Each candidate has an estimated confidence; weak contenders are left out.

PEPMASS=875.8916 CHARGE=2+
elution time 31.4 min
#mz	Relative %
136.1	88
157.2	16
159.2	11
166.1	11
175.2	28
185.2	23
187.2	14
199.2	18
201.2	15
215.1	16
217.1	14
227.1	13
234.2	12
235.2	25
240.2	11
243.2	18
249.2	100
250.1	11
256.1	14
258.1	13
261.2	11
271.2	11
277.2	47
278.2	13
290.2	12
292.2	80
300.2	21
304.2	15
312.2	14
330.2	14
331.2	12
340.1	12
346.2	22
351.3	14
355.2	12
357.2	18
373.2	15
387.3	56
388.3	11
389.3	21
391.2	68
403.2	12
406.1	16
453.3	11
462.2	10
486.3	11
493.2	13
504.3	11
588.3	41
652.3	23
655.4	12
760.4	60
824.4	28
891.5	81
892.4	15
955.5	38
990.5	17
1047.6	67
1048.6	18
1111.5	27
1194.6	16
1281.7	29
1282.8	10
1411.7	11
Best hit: YLESFGVMGDSATAM(ox)R (prob. 0.99)
Mods: oxidation on M15
Formula: C74H115N19O26S2
Precursor error: -0.9 ppm
Explained intensity: 23%
Bond coverage: 8 of 15
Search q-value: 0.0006
Protein match: Phenoloxidase subunit A3 (406155, A0A8U1BYZ9)
Observed mass: 1749.769 Da
Residues the ladder does not order: Y1-L2, G6-V7, G9-D10, S11-M15
Marked peaks: 175.2 (y1 +R), 652.3 (y6), 824.4 (y8 +GD), 955.5 (y9 +M), 1111.5 (y11 +GV), 277.2 (b2 +YL), 406.1 (b3 +E), 493.2 (b4 +S), 157.2 (y1-H2O), 304.2 (y2-H2O), 1411.7 (b14-H2O), 249.2 (a2)

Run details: The origin of the sample is Apis mellifera. Sample details: material: hemocytes; extract: cell-surface tryptic shaving peptides. Enzymatic digestion was performed using trypsin. Mass spectrometer: Orbitrap Exploris 240. Fragmentation method: HCD. Fragments were measured at unit resolution, so match them within 0.5 m/z.